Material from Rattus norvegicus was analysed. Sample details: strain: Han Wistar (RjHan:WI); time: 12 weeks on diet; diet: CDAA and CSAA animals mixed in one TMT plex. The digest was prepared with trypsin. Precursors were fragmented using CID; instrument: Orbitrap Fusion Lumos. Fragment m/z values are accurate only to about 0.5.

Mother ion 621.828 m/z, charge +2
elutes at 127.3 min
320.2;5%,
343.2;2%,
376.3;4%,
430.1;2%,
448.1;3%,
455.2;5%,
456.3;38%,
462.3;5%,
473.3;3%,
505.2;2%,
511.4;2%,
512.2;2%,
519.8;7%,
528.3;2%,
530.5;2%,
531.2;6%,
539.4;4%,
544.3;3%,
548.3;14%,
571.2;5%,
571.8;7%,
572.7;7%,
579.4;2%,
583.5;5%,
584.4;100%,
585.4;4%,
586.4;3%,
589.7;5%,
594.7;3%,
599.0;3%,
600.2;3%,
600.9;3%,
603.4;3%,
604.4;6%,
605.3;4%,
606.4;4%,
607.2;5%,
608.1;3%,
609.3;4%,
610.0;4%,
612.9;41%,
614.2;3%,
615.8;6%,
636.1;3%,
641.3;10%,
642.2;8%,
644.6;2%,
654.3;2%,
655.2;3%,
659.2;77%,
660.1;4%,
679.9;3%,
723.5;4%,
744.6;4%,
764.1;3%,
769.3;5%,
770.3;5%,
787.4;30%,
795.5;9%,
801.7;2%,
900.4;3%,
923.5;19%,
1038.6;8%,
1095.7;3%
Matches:
  [+229.1629]-LIQPNQDGE: 99%
Order not shown by the fragments: P4-N5
Peak labels: 320.2 (y3) | 343.2 (b1) | 430.1 (y4-H2O) | 448.1 (y4) | 456.3 (b2) | 544.3 (y5-H2O) | 584.4 (b3) | 585.4 (b3 isotope) | 612.9 (precursor-H2O++) | 641.3 (y6-H2O) | 659.2 (y6) | 660.1 (y6 isotope) | 769.3 (y7-H2O) | 787.4 (y7) | 795.5 (b5) | 900.4 (y8) | 923.5 (b6) | 1038.6 (b7) | 1095.7 (b8)